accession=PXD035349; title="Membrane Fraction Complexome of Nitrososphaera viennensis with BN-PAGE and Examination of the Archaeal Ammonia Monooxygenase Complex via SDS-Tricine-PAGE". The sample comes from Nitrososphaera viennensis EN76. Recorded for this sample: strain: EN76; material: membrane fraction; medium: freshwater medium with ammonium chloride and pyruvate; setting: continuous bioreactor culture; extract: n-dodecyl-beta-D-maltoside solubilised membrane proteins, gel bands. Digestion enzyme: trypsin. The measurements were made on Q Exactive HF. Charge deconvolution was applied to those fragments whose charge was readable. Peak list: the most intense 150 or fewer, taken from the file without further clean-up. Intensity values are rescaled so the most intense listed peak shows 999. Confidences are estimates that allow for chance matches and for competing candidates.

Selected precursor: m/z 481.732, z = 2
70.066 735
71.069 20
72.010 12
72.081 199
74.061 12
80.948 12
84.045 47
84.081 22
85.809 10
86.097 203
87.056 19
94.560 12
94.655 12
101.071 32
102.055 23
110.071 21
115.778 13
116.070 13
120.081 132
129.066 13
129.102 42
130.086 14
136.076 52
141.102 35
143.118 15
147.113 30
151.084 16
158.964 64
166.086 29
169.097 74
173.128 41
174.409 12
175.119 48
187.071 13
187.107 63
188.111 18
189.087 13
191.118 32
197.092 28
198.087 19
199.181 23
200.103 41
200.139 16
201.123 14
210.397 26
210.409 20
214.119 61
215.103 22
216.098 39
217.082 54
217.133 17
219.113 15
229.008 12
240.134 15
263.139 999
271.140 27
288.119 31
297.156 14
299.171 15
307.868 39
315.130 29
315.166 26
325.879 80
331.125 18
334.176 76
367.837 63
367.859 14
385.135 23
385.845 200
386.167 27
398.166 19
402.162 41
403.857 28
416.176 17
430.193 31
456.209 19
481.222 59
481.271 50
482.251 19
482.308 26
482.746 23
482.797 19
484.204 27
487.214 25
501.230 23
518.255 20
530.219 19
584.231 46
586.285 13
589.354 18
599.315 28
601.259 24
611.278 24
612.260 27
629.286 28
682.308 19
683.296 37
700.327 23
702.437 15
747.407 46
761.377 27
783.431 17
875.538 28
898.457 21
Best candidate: VNTDAQAPF
Estimated confidence: 99%
Modified residues: none
Monoisotopic mass: 961.4505 Da
Cleavages seen: 7 of 8
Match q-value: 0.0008
Protein match: Putative streptogramin lyase (NVIE_003330, A0A060HCR5)
Protein positions: 433-441
Order not shown by the fragments: V1-N2
Marked peaks: 263.139 -> y2, 70.066 -> imm P, 72.081 -> imm V, 120.081 -> imm F, 334.176 -> y3, 169.097 -> internal-AP, 214.119 -> b2, 217.082 -> internal-TD, 84.045 -> imm Q-NH3, 200.103 -> internal-AQ, 402.162 -> internal-NTDA, 216.098 -> internal-NT, 683.296 -> b7-NH3, 141.102 -> internal-AP-CO, 101.071 -> imm Q, 430.193 -> b4, 288.119 -> internal-TDA, 315.130 -> internal-DAQ, 166.086 -> y1, 629.286 -> b6, 197.092 -> b2-NH3, 271.140 -> internal-AQA, 386.167 -> internal-DAQA, 612.260 -> b6-NH3, 484.204 -> b5-NH3, 315.166 -> b3, 611.278 -> b6-H2O, 700.327 -> b7, 501.230 -> b5, 71.069 -> imm P 13C, 87.056 -> imm N, 198.087 -> internal-NT-H2O, 682.308 -> b7-H2O, 331.125 -> internal-NTD, 416.176 -> internal-TDAQ, 297.156 -> b3-H2O, 189.087 -> internal-TD-CO, 187.071 -> internal-DA, 74.061 -> imm T